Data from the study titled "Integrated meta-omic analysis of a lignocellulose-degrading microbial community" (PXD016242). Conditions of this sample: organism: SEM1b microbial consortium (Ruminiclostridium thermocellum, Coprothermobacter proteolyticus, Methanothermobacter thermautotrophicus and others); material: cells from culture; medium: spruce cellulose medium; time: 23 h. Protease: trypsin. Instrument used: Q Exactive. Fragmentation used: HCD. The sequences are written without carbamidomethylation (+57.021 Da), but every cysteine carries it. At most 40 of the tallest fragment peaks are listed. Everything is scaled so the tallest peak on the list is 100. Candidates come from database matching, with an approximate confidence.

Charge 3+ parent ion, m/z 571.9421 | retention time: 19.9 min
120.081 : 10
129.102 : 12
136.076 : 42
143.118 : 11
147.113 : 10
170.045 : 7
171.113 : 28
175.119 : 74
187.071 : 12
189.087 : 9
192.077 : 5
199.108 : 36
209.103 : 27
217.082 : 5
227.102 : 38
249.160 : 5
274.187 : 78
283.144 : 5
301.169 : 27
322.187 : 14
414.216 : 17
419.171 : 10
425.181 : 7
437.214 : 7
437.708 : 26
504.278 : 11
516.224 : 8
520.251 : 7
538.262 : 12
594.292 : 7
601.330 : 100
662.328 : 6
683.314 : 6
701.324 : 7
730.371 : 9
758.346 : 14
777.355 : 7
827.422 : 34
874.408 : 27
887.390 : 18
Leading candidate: AHIDTYGEPEPTEVR (99%)
Modified residues: none
Chemical formula: C74H112N20O27
Calculated monoisotopic mass: 1712.8006 Da
Precursor error: +2.3 ppm
Explained intensity: 79%
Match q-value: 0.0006
Species: Methanothermobacter thermautotrophicus
Neutral mass: 1712.804 Da
Peak labels: 601.330 is y5, 274.187 is y2, 175.119 is y1, 136.076 is Imm-Y, 227.102 is internal-EP, 199.108 is internal-PT, 827.422 is y7, 171.113 is internal-PT-CO, 209.103 is b2, 301.169 is y5^2, 887.390 is b8, 414.216 is y7^2, 322.187 is b3, 758.346 is b7, 538.262 is b5, 187.071 is internal-GE, 504.278 is y4, 730.371 is y6, 189.087 is internal-DT-CO, 701.324 is b6, 520.251 is b5-H2O, 437.214 is b4, 683.314 is b6-H2O, 217.082 is internal-DT